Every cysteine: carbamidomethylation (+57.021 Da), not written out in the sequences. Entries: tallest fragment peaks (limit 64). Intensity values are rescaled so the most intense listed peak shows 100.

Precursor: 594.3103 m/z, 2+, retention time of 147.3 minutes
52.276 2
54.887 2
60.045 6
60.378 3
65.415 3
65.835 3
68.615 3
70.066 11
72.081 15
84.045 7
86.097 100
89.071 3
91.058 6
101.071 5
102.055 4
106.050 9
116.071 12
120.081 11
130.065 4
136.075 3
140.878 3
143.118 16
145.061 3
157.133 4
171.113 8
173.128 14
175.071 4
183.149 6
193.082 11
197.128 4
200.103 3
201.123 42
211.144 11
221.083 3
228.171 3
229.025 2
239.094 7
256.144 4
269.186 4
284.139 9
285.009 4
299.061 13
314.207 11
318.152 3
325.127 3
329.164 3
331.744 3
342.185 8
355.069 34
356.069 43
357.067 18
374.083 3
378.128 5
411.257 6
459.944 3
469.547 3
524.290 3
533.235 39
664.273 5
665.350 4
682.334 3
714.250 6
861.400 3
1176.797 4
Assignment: SLIPIMPWGSS [very strong, 99%]
Molecular formula: C55H86N12O15S
Bond coverage: 7 of 10
Protein: Glucose and ribitol dehydrogenase (CNAG_00984, J9VLN0)
Protein positions: 182-192
Measured neutral mass: 1186.606 Da
Termini: one end was not made by the enzyme
Fragment annotation: a1 60.045, immonium P 70.066, immonium L/I 86.097, y1 106.050, int(GS) 145.061, a2 173.128, y2-H2O 175.071, int(IP-CO) 183.149, y2 193.082, b2 201.123, int(IP) 211.144, int(PW-CO) 256.144, int(PW) 284.139, b3 314.207, int(PIM) 342.185, b4 411.257, y5 533.235, y6 664.273, int(PIMPWG) 682.334

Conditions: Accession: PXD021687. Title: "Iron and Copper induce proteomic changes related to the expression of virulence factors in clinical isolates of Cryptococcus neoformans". Sample source (organism): Cryptococcus neoformans VNI. The protein sample was treated with trypsin for digestion. For these measurements the instrument was Q Exactive HF.